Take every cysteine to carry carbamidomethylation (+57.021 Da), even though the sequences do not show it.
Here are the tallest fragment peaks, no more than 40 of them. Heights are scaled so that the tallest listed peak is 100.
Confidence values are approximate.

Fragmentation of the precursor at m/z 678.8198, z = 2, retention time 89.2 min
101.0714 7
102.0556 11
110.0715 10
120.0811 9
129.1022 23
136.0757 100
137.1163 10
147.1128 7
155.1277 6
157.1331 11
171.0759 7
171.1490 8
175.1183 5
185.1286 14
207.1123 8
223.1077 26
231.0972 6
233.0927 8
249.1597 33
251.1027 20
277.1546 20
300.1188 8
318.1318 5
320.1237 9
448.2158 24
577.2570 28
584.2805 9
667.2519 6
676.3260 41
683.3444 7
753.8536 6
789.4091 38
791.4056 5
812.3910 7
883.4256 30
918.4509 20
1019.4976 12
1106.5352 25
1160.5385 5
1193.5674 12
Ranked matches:
1. YSSTEIVEGTRD, probability 99%
Modified residues: none
Elemental formula: C56H89N15O24
Theoretical neutral mass: 1355.6205 Da
Precursor error: +3.4 ppm
Share of listed intensity explained: 61%
Bonds covered: 8 of 11
Protein's organism: Homo sapiens
Neutral mass: 1355.625 Da
Ion assignments: 448.22 [y4] | 577.26 [y5] | 676.33 [y6] | 789.41 [y7] | 918.45 [y8] | 1019.50 [y9] | 1106.54 [y10] | 1193.57 [y11] | 251.10 [b2] | 233.09 [b2-H2O] | 320.12 [b3-H2O] | 223.11 [a2] | 231.10 [internal-TE] | 300.12 [internal-STE-H2O] | 318.13 [internal-STE] | 102.06 [immonium E] | 136.08 [immonium Y]

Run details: Origin (species): Homo sapiens. Recorded for this sample: material: breast tumour tissue (FFPE) spiked with super-SILAC mix. The technique used to fragment the peptides was HCD.